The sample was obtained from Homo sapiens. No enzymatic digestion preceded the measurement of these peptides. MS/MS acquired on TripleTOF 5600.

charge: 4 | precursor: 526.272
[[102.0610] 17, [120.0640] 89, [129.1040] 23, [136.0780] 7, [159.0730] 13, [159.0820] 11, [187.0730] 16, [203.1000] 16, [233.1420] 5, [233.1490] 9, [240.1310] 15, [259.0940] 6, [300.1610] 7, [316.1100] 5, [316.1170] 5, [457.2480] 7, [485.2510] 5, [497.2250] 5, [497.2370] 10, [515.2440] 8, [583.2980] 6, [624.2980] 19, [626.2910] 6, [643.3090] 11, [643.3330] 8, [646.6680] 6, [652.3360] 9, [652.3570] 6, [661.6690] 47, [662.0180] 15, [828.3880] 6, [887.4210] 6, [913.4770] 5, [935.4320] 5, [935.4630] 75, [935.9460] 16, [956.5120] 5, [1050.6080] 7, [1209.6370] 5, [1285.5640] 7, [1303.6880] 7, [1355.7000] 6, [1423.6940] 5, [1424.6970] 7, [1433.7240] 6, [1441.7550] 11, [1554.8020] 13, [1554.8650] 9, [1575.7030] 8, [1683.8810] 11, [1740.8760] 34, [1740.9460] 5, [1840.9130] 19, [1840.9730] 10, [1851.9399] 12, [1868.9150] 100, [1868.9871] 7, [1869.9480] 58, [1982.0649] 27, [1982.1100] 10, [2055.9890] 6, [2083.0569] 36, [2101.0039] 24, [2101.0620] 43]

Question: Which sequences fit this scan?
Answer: DAEKAQGQKKVEELEGEIT (confidence 99%)

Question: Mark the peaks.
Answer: 120.06 = y1 | 159.07 = a2 | 187.07 = b2 | 233.15 = y2 | 259.09 = internal EE | 300.16 = internal LEG | 316.12 = b3 | 457.25 = internal EKAQ | 497.24 = b5-H2O | 515.24 = b5 | 583.30 = b11-H2O++ | 626.29 = b6-NH3 | 643.31 = b6 | 643.33 = y6-H2O | 661.67 = b18+++ | 828.39 = b8 | 935.46 = b17++ | 956.51 = b9 | 1423.69 = b13-H2O | 1424.70 = b13-NH3 | 1441.76 = b13 | 1554.80 = b14 | 1683.88 = b15 | 1740.88 = b16 | 1851.94 = b17-H2O | 1869.95 = b17

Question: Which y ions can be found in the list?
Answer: y1 and y2.

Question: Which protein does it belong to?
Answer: Bone marrow stromal antigen 2 (BST2, Q10589), residues 103 to 121.

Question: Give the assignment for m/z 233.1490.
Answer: The ion observed at m/z 233.1490 is y2. It represents the last 2 residues (IT), charge 1+.